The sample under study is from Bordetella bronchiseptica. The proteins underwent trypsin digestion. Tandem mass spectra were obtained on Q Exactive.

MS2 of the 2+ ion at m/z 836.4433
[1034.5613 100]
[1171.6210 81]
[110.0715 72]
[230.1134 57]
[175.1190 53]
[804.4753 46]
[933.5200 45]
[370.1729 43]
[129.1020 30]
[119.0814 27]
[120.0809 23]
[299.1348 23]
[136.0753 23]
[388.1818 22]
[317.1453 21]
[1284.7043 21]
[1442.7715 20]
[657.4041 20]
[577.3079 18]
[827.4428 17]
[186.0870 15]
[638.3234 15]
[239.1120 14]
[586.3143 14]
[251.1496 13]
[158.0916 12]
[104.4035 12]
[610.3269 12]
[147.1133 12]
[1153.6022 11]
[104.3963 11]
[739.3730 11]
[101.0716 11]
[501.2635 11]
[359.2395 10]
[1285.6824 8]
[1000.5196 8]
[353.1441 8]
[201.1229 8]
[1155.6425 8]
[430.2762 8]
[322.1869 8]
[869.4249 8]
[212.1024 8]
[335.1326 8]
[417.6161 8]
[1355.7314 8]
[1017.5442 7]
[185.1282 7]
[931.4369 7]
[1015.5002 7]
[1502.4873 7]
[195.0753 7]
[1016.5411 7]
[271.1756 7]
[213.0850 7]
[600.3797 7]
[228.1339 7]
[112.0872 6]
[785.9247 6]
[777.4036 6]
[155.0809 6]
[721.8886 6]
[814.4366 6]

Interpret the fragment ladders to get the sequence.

The 2+ precursor ion, m/z 836.4433, has neutral mass 1670.872 Da.

Series: y; read from: C-terminus; start: water plus a proton (19.018):
y1 175.1190: +156.1012 = R
y3 359.2395: +184.1205 = a gap that may be A + L/I (this step gives no order)
y4 430.2762: +71.0367 = A
y6 600.3797: +170.1035 = a gap that may be A + V, or G + L/I (this step gives no order)
y7 657.4041: +57.0244 = G
y8 804.4753: +147.0712 = F
y9 933.5200: +129.0447 = E
y10 1034.5613: +101.0413 = T
y11 1171.6210: +137.0597 = H
y12 1284.7043: +113.0833 = L/I
y13 1355.7314: +71.0271 = A
y14 1442.7715: +87.0401 = S
Delta mass, final y ion to intact peptide (MH+): 229.11 = a gap that may be Q + T (this step gives no order)

Start at 1.007 (a proton) and follow the b series from the N-terminus:
b2 230.1134: +229.1061 = a gap that may be Q + T (this step gives no order)
b3 317.1453: +87.0319 = S
b4 388.1818: +71.0365 = A
b5 501.2635: +113.0817 = L/I
b6 638.3234: +137.0599 = H
b7 739.3730: +101.0496 = T

Reading, N- to C-terminus: <gap 229.1061>SALHTEFG<gap 170.1035>A<gap 184.1205>R (unresolved stretches are given as masses). Leu and Ile weigh the same, so both are written L.

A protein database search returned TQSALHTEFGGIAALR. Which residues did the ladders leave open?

229.1061 = TQ (calculated 229.106)
170.1035 = GI (calculated 170.106)
184.1205 = AL (calculated 184.121)
Its calculated mass is 1670.874 Da, and the precursor gives 1670.872.

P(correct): 0.99
Annotated peaks: imm(Q) at 101.0716, imm(H) at 110.0715, imm(R-NH3) at 112.0872, imm(F) at 120.0809, y1-NH3 at 158.0916, y1 at 175.1190, internal AL at 185.1282, b2-H2O at 212.1024, b2-NH3 at 213.0850, internal GGI at 228.1339, b2 at 230.1134, internal HT at 239.1120, internal LH at 251.1496, y2-NH3 at 271.1756, b3-H2O at 299.1348, b3 at 317.1453, internal ALH at 322.1869, y3 at 359.2395, b4-H2O at 370.1729, b4 at 388.1818, y4 at 430.2762, b5 at 501.2635, y11-H2O++ at 577.3079, y11++ at 586.3143, y6 at 600.3797, a6 at 610.3269, b6 at 638.3234, y7 at 657.4041, y14++ at 721.8886, b7 at 739.3730, y15-NH3++ at 777.4036, y15++ at 785.9247, y8 at 804.4753, precursor-H2O++ at 827.4428, y9 at 933.5200, y10-H2O at 1016.5411, y10-NH3 at 1017.5442, y10 at 1034.5613, y11-H2O at 1153.6022, y11 at 1171.6210, y12 at 1284.7043, y13 at 1355.7314, y14 at 1442.7715